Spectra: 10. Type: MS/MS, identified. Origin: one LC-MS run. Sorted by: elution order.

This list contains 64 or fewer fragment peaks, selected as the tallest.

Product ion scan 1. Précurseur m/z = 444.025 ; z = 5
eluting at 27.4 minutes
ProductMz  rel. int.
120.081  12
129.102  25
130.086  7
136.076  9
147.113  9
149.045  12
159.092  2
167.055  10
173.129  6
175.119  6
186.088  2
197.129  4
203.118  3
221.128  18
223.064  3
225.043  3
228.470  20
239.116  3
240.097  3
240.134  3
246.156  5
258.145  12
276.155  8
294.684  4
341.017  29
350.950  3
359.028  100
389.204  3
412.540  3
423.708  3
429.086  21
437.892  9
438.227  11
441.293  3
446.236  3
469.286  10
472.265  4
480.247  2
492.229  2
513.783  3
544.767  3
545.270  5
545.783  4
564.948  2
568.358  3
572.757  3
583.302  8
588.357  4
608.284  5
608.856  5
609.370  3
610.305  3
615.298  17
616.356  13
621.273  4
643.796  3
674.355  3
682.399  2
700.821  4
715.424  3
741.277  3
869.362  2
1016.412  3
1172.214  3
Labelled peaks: 147.113 (y_1), 276.155 (y_2), 492.229 (y_4), 621.273 (y_5), 1016.412 (y_8), 572.757 (y_9++), 608.284 (y_10++), 643.796 (y_11++), 700.821 (y_12++), 129.102 (y_1-H2O), 130.086 (y_1-NH3), 258.145 (y_2-H2O), 869.362 (y_7-H2O), 221.128 (a_2), 120.081 (imm(F))
Proposed sequence: TFVRGGVVNAAKEEHETDEK
How sure: 90%
Calculated monoisotopic mass: 2215.0869 Da
Order taken from the database: T1-V8, E13-H15, T17-D18

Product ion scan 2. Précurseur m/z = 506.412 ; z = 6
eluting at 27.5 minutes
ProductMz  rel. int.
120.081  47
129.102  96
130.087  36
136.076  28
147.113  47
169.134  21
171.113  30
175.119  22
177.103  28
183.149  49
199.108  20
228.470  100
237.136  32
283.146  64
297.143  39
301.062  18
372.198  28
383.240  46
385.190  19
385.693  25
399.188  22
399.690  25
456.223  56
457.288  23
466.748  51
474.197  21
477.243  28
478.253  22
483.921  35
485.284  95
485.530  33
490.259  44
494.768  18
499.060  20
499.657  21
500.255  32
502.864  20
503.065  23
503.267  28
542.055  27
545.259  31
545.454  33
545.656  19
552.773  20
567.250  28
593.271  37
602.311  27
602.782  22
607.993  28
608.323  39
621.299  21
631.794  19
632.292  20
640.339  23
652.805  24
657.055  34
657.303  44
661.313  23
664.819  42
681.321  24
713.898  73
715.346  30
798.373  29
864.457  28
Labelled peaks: 175.119 (y_1), 466.748 (y_8++), 552.773 (y_10++), 621.299 (y_11++), 664.819 (y_12++), 715.346 (y_13++), 199.108 (b_2), 171.113 (a_2)
Proposed sequence: TPLPTVNERDTENHTSHGDGRQEVTSR
How sure: 90%
Calculated monoisotopic mass: 3032.4296 Da
Order taken from the database: T1-P2, L3-H14, G18-D19, G20-S26

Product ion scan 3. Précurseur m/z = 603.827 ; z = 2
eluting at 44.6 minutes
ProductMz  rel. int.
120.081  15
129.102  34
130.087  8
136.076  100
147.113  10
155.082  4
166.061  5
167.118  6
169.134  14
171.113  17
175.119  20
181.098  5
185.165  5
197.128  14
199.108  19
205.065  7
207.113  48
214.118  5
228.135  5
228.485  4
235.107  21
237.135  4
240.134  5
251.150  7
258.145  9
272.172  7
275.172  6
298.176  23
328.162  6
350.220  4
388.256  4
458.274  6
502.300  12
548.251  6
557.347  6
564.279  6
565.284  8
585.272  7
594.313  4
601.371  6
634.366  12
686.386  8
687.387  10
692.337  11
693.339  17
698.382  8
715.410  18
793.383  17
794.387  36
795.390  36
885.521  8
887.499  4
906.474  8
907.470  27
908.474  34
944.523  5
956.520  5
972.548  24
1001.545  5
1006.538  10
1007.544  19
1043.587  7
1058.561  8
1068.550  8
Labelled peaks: 147.113 (y_1), 275.172 (y_2), 388.256 (y_3), 502.300 (y_4), 601.371 (y_5), 715.410 (y_6), 885.521 (y_8), 972.548 (y_9), 1043.587 (y_10), 235.107 (b_2), 129.102 (y_1-H2O), 130.087 (y_1-NH3), 258.145 (y_2-NH3), 698.382 (y_6-NH3), 207.113 (a_2), 328.162 (internal NVN), 136.076 (imm(Y))
Proposed sequence: YASGINVNLQK
How sure: 99%
Calculated monoisotopic mass: 1205.6404 Da
Order taken from the database: G4-I5

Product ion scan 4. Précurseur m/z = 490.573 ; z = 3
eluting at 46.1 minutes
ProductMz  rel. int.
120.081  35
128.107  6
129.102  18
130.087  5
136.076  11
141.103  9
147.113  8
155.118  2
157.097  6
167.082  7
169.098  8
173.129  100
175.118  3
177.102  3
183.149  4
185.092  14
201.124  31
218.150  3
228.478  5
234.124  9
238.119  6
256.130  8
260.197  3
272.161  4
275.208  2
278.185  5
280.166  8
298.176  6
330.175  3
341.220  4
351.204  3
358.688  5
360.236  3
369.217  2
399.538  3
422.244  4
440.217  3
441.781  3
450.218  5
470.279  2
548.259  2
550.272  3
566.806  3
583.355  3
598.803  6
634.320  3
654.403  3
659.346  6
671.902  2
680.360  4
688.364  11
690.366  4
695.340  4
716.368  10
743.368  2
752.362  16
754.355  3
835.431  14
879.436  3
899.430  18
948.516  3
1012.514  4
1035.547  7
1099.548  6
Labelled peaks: 175.118 (y_1), 360.236 (y_3), 659.346 (y_6), 330.175 (y_6++), 716.368 (y_7), 358.688 (y_7++), 879.436 (y_8), 440.217 (y_8++), 548.259 (y_10++), 754.355 (b_6), 234.124 (a_2), 120.081 (imm(F)), 136.076 (imm(Y))
Proposed sequence: NFLDTYGPSDKGR
How sure: 99%
Calculated monoisotopic mass: 1468.6947 Da
Order taken from the database: N1-L3, D4-T5, P8-D10, K11-G12

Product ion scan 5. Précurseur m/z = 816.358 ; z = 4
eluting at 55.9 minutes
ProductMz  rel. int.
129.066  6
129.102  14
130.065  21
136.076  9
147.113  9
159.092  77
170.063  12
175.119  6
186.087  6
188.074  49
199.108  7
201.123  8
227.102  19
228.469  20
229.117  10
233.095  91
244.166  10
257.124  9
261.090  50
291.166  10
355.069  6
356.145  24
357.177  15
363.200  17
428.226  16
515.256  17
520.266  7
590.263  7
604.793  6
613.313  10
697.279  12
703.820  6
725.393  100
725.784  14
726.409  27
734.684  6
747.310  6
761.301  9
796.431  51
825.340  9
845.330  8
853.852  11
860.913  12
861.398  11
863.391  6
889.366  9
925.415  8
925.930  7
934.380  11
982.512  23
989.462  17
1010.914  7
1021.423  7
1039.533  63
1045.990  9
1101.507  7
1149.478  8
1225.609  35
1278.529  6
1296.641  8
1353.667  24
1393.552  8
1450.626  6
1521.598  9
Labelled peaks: 147.113 (y_1), 291.166 (y_3), 428.226 (y_4), 515.256 (y_5), 725.393 (y_7), 363.200 (y_7++), 796.431 (y_8), 982.512 (y_9), 1039.533 (y_10), 520.266 (y_10++), 1225.609 (y_11), 613.313 (y_11++), 1296.641 (y_12), 1353.667 (y_13), 261.090 (b_2), 129.102 (y_1-H2O), 604.793 (y_11-NH3++), 761.301 (b_14-NH3++), 233.095 (a_2), 129.066 (internal GA), 186.087 (internal QG), 199.108 (internal EP-CO), 201.123 (internal LS), 227.102 (internal EP), 257.124 (internal GAQ), 356.145 (internal EPE), 159.092 (imm(W))
Proposed sequence: MEPEEPHSEGASQEDGAQGAWGWAPLSHGSK
How sure: 90%
Calculated monoisotopic mass: 3261.4058 Da
Order taken from the database: M1-E2, P3-Q18, P25-L26, G29-S30

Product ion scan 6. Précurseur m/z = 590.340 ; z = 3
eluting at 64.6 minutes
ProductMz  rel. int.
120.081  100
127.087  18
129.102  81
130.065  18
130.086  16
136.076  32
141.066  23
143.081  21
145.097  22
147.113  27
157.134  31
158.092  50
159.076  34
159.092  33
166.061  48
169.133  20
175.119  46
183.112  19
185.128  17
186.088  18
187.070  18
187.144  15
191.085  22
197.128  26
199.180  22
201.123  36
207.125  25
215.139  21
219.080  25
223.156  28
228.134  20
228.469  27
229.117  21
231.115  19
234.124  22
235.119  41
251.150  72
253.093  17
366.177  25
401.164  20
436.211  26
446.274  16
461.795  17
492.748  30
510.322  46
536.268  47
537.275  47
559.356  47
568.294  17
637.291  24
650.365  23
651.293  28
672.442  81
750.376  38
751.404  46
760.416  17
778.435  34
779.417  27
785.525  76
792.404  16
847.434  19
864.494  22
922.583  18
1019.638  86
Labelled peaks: 175.119 (y_1), 446.274 (y_4), 559.356 (y_5), 672.442 (y_6), 785.525 (y_7), 922.583 (y_8), 461.795 (y_8++), 1019.638 (y_9), 510.322 (y_9++), 251.150 (b_2), 366.177 (b_3), 750.376 (b_7), 847.434 (b_8), 492.748 (b_9++), 158.092 (y_1-NH3), 223.156 (a_2), 401.164 (internal DIDG)
Proposed sequence: LHDIDGVPHLILIASR
How sure: 99%
Calculated monoisotopic mass: 1767.9996 Da
Order taken from the database: L1-H2, I4-V7, I13-S15

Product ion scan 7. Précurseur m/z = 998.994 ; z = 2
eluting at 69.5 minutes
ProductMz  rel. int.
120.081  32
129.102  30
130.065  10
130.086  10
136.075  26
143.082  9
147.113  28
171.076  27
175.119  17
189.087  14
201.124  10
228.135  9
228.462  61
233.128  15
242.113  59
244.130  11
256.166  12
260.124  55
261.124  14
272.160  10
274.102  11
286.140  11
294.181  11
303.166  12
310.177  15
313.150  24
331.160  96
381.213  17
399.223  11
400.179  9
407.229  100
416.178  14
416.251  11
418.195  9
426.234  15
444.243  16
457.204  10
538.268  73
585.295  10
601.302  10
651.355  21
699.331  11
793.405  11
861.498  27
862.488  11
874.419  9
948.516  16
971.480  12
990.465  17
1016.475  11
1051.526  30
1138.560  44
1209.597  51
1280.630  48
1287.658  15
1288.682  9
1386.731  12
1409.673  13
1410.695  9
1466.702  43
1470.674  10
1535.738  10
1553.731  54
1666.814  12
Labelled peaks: 147.113 (y_1), 310.177 (y_2), 407.229 (y_3), 538.268 (y_4), 651.355 (y_5), 861.498 (y_7), 948.516 (y_8), 1051.526 (y_9), 1138.560 (y_10), 1209.597 (y_11), 1280.630 (y_12), 1409.673 (y_13), 1466.702 (y_14), 1553.731 (y_15), 1666.814 (y_16), 189.087 (b_2), 260.124 (b_3), 331.160 (b_4), 444.243 (b_5), 129.102 (y_1-H2O), 130.086 (y_1-NH3), 1535.738 (y_15-H2O), 171.076 (b_2-H2O), 242.113 (b_3-H2O), 313.150 (b_4-H2O), 426.234 (b_5-H2O), 699.331 (b_8-H2O), 303.166 (a_4), 416.251 (a_5), 990.465 (parent-NH3++), 143.082 (internal AA), 201.124 (internal LS), 233.128 (internal PY-CO), 244.130 (internal TAA), 256.166 (internal AAL), 261.124 (internal PY), 272.160 (internal ALS), 274.102 (internal SGE), 136.075 (imm(Y))
Proposed sequence: STAALSGEAASCSPIIMPYK
How sure: 99%
Calculated monoisotopic mass: 1995.9645 Da
Order taken from the database: S1-T2, P14-I15

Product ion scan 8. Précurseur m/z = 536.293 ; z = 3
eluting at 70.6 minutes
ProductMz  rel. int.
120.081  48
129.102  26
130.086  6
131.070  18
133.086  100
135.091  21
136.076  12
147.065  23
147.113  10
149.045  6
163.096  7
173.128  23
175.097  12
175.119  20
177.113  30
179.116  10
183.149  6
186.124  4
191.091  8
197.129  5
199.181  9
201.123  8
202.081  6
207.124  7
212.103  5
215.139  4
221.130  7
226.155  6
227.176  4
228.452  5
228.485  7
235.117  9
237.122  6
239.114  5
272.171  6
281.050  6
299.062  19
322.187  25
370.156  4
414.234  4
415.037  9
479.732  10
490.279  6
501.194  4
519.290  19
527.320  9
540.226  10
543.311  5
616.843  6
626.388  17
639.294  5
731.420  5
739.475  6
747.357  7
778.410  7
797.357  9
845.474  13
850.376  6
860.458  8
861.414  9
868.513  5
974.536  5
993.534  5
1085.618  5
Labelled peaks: 175.119 (y_1), 322.187 (y_2), 540.226 (y_4), 639.294 (y_5), 797.357 (y_7), 414.234 (b_4), 527.320 (b_5), 626.388 (b_6), 739.475 (b_7), 850.376 (y_8-H2O), 120.081 (imm(F))
Proposed sequence: KADVIVLAGTVCDFR
How sure: 99%
Calculated monoisotopic mass: 1605.8549 Da
Order taken from the database: K1-V4, G9-T10, C12-D13

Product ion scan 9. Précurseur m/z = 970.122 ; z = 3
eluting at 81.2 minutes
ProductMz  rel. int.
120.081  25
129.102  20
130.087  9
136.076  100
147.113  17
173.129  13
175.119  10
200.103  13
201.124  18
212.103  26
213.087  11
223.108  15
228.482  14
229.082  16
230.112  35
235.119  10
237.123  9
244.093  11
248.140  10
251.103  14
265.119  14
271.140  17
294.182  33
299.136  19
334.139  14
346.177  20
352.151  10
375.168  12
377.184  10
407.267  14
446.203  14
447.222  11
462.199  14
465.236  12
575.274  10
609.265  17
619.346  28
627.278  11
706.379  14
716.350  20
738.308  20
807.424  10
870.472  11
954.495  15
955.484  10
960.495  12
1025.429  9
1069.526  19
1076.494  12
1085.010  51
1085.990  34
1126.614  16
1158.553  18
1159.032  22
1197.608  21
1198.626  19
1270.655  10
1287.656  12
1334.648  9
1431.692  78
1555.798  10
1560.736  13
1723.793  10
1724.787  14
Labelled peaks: 147.113 (y_1), 294.182 (y_2), 407.267 (y_3), 619.346 (y_5), 706.379 (y_6), 807.424 (y_7), 954.495 (y_8), 1069.526 (y_9), 1334.648 (y_11), 1431.692 (y_12), 716.350 (y_12++), 1560.736 (y_13), 1723.793 (y_14), 1085.010 (y_18++), 201.124 (b_2), 465.236 (b_4), 129.102 (y_1-H2O), 130.087 (y_1-NH3), 1076.494 (y_18-NH3++), 346.177 (b_3-H2O), 447.222 (b_4-H2O), 173.129 (a_2), 212.103 (internal PN), 213.087 (internal PD), 223.108 (internal SY-CO), 230.112 (internal TQ), 235.119 (internal PH), 237.123 (internal YT-CO), 244.093 (internal QD), 251.103 (internal SY), 265.119 (internal YT), 299.136 (internal PNS), 334.139 (internal SYT-H2O), 352.151 (internal SYT), 377.184 (internal TQF), 446.203 (internal FPNS), 609.265 (internal PNSFY), 738.308 (internal PNSFYE), 120.081 (imm(F)), 136.076 (imm(Y)), 1724.787 (y_14 isotope)
Proposed sequence: ISYTQFPNSFYEPHQDFTSPDIFK
How sure: 99%
Calculated monoisotopic mass: 2907.3392 Da
Order taken from the database: I1-S2, Y3-T4, Q5-F6, P7-F10, H14-Q15, P20-D21

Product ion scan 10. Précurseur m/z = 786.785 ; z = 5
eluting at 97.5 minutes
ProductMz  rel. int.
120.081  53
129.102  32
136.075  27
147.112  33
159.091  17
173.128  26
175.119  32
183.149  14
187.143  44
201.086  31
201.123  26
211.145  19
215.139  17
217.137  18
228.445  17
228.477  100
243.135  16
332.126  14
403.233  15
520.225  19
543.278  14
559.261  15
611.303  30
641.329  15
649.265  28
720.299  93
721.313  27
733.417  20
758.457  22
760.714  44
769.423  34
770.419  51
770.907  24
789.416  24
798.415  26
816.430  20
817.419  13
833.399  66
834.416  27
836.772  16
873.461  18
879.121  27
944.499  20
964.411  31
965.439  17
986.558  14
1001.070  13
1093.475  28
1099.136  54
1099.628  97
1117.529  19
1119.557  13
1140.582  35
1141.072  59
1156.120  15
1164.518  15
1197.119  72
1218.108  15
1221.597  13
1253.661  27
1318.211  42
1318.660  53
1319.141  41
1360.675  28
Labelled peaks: 147.112 (y_1), 520.225 (y_4), 649.265 (y_5), 720.299 (y_6), 833.399 (y_7), 964.411 (y_8), 1093.475 (y_9), 1164.518 (y_10), 201.123 (b_2), 1140.582 (b_20++), 760.714 (b_20+++), 1197.119 (b_21++), 798.415 (b_21+++), 1253.661 (b_22++), 879.121 (b_23+++), 129.102 (y_1-H2O), 173.128 (a_2), 332.126 (internal EMA), 120.081 (imm(F))
Proposed sequence: VTESIEDIKEKLPTHPFEADLLEMAEMIAEDEEK
How sure: 90%
Calculated monoisotopic mass: 3928.8850 Da
Order taken from the database: V1-T2, E3-D20, D31-E33

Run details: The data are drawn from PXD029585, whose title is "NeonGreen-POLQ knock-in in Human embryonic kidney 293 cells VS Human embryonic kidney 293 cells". The specimen is from Homo sapiens. Sample details: strain: HEK-293T; material: nuclear extract; extract: mNeonGreen-Trap immunoprecipitation. Protease: trypsin. Spectra from Orbitrap Exploris 480, fragmentation method HCD.